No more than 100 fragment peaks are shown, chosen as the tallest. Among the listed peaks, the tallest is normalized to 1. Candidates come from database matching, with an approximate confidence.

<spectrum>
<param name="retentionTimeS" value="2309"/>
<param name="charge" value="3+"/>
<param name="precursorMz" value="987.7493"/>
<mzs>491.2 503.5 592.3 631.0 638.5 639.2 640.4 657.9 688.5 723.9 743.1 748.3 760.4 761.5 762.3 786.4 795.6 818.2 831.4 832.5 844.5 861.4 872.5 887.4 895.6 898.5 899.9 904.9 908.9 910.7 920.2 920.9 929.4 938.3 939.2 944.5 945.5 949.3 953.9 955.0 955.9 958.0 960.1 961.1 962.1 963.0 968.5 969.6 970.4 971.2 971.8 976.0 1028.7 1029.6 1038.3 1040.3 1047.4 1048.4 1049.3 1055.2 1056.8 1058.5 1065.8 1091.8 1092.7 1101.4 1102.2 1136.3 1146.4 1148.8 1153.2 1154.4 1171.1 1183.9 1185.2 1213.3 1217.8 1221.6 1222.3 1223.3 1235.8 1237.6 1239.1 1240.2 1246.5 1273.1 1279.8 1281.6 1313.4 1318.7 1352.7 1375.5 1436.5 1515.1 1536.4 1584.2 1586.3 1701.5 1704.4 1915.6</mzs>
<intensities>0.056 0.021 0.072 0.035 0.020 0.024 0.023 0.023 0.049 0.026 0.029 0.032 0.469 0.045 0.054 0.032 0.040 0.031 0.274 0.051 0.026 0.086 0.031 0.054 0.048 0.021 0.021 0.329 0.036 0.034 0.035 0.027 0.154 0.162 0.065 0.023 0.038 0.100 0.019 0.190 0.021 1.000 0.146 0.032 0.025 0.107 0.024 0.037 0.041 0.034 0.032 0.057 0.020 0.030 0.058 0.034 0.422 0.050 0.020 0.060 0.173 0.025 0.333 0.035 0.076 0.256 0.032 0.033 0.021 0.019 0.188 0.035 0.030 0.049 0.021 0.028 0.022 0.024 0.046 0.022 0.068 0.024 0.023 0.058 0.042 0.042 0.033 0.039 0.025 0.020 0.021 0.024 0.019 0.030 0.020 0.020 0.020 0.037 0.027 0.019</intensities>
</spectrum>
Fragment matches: y4 (491.2); y5 (592.3); y7 (760.4); y8 (831.4); y9 (960.1); y10 (1047.4); y11 (1146.4); y13 (1375.5); y14^2 (723.9); y16^2 (861.4); y17^2 (904.9); y24^2 (1281.6); b9 (887.4); b16 (1701.5); b18^2 (958.0); b20^2 (1065.8); b20-H2O^2 (1056.8); b18-H2O^2 or b18-NH3^2 (949.3); b21^2 or b22-H3PO4^2 (1101.4); y21^2 or b11 (1153.2); y7 13C (761.5); y8 13C (832.5); y9 13C (961.1); y10 13C (1048.4)
Candidate peptides:
1) ATNLAGETES[Phospho]VSDC[Carbamidomethyl]ADNVSEAPATSEQK [45%]
2) ATNLAGETESVS[Phospho]DC[Carbamidomethyl]ADNVSEAPATSEQK [45%]
3) ATNLAGET[Phospho]ESVSDC[Carbamidomethyl]ADNVSEAPATSEQK [5%]
From protein: Lipopolysaccharide-responsive and beige-like anchor protein (Lrba, Q9ESE1) | Location: 1210-1237 | Species: Mus musculus | Observed mass: 2960.226 Da

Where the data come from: The biological material was derived from Mus musculus. The sample was digested using trypsin. These are CID spectra acquired on LTQ Orbitrap. Fragment masses are of low resolution, good to about 0.5 m/z.